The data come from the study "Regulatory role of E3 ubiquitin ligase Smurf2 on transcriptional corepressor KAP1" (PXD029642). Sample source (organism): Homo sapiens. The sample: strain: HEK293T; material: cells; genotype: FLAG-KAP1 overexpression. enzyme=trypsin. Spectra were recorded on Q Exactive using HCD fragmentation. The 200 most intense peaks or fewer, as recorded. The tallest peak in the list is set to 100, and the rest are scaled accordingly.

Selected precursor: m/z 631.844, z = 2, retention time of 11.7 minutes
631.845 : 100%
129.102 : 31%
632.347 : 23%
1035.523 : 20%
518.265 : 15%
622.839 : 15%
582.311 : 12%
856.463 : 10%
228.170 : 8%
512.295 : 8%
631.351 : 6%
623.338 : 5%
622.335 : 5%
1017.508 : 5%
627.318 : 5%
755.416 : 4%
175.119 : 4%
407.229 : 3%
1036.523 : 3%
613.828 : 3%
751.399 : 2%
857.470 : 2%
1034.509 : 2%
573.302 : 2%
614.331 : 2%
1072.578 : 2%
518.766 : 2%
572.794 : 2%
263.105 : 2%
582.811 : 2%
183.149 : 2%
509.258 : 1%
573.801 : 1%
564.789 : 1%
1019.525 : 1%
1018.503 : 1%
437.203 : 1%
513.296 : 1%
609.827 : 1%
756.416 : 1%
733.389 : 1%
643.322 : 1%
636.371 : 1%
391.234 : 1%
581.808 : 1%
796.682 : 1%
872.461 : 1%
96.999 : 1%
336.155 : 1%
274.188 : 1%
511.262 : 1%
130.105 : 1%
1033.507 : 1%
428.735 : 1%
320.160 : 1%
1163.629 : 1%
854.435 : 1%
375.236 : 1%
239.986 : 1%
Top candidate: unassigned
Neutral mass: 1261.673 Da